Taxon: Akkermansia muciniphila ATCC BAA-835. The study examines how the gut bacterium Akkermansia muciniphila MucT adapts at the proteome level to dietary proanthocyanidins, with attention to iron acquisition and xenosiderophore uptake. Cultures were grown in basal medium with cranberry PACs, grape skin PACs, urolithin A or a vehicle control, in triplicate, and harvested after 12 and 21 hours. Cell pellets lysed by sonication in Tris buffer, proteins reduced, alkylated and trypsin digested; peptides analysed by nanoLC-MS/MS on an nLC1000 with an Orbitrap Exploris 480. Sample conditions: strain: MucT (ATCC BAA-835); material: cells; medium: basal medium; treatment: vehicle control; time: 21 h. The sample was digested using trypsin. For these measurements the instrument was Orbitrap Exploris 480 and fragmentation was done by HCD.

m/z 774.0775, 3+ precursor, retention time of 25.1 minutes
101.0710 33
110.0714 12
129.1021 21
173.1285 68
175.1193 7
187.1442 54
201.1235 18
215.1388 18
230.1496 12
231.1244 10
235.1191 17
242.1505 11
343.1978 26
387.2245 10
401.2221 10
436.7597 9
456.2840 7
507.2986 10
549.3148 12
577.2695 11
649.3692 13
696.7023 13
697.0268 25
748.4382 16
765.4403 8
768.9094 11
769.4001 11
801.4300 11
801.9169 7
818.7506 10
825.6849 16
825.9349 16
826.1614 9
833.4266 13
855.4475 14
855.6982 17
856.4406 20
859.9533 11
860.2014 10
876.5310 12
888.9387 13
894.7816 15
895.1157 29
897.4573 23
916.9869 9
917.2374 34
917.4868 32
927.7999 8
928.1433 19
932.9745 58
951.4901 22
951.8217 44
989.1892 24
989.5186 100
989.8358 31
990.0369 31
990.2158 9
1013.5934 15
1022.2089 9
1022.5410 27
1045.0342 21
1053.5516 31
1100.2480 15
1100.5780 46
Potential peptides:
- TLQLAQECYEKHKVLTYPR (0.99)
Elemental formula: C104H166N28O30S | Theoretical neutral mass: 2319.2045 Da | Bonds covered: 11 of 18 | Protein's organism: Akkermansia muciniphila | Residues the ladder does not order: T1-L2, C8-K11, L15-P18
Fragment annotation:
* 101.0710 = immonium Q
* 110.0714 = immonium H
* 175.1193 = y1+
* 187.1442 = a2+
* 215.1388 = b2+
* 343.1978 = b3+
* 456.2840 = b4+
* 507.2986 = y8++
* 649.3692 = y5+
* 748.4382 = y6+
* 768.9094 = y12++
* 833.4266 = y13++
* 876.5310 = y7+
* 888.9387 = y14-NH3++
* 897.4573 = y14++
* 932.9745 = y15++
* 989.5186 = y16++
* 1013.5934 = y8+
* 1045.0342 = y17-NH3++
* 1053.5516 = y17++